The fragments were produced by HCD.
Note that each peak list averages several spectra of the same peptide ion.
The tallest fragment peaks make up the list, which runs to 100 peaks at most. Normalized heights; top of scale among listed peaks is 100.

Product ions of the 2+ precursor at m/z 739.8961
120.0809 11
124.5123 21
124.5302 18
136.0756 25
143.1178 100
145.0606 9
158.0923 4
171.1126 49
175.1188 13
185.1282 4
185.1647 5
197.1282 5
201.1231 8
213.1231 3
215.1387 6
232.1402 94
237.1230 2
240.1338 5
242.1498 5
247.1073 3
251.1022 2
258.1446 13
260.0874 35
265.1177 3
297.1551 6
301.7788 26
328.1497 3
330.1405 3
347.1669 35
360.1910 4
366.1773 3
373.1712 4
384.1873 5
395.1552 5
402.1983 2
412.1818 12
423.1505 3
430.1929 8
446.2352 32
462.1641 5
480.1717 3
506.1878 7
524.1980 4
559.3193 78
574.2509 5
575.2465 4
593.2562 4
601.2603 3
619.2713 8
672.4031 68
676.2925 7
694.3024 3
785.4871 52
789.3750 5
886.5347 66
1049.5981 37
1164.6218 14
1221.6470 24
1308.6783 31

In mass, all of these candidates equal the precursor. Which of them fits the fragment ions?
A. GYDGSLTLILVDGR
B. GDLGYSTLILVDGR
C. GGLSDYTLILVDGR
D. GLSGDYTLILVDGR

D
Matches (b and y ions) = 11 for A, 10 for B, 13 for C and 17 for D.

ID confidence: firm, 99%
Matched peaks:
- immonium Y, 136.0756
- a(2), 143.1178
- int SG, 145.0606
- y(1)-17, 158.0923
- b(2), 171.1126
- y(1), 175.1188
- int TL-18, 197.1282
- int LS, 201.1231
- int TL, 215.1387
- y(2), 232.1402
- int YT-28, 237.1230
- b(3)-18, 240.1338
- int YT-18, 247.1073
- b(3), 258.1446
- int SGD, 260.0874
- int YT, 265.1177
- b(4)-18, 297.1551
- y(3)-17, 330.1405
- y(3), 347.1669
- int LSGD, 373.1712
- a(5), 402.1983
- b(5)-18, 412.1818
- int SGDY, 423.1505
- b(5), 430.1929
- y(4), 446.2352
- y(5), 559.3193
- b(6)-18, 575.2465
- b(6), 593.2562
- y(6), 672.4031
- b(7)-18, 676.2925
- b(7), 694.3024
- y(7), 785.4871
- b(8)-18, 789.3750
- y(8), 886.5347
- y(9), 1049.5981
- y(10), 1164.6218
- y(11), 1221.6470
- y(12), 1308.6783